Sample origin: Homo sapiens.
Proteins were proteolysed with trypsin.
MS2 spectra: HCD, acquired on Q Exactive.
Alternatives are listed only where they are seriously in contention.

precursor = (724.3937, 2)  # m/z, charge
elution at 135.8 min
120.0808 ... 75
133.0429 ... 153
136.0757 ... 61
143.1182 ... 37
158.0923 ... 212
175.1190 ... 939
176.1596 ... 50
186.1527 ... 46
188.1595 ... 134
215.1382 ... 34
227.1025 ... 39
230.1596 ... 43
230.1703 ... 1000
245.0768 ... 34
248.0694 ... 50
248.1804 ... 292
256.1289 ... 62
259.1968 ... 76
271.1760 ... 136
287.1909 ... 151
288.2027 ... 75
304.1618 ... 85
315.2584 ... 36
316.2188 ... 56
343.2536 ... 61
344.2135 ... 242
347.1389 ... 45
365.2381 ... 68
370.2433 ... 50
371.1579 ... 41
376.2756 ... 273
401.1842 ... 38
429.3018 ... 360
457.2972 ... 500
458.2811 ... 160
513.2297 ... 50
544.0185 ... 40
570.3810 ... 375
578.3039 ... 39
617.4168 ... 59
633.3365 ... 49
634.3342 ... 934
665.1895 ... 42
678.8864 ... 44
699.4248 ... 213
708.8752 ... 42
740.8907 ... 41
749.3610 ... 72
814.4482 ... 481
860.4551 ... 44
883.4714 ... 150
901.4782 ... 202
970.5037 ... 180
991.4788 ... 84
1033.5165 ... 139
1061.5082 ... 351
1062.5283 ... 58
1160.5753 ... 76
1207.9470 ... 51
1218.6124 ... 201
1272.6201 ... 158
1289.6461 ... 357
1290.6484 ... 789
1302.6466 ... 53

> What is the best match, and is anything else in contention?
(tmt)-GGIIEDSC(cam)VLR
Probability correct: 0.99

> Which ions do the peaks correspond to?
{"imm. C(cam)": 133.0429, "y1-NH3": 158.0923, "y1": 175.1190, "whole tag": 230.1703, "internal-ED": 245.0768, "internal-SC(cam)": 248.0694, "a1": 259.1968, "y2-NH3": 271.1760, "b1": 287.1909, "y2": 288.2027, "a2": 316.2188, "b2": 344.2135, "internal-SC(cam)V": 347.1389, "y3-NH3": 370.2433, "a3": 429.3018, "b3": 457.2972, "b4": 570.3810, "y5": 634.3342, "b5": 699.4248, "y6": 749.3610, "b6": 814.4482, "b7-H2O": 883.4714, "b7": 901.4782, "y8": 991.4788, "a8": 1033.5165, "b8": 1061.5082, "b9": 1160.5753}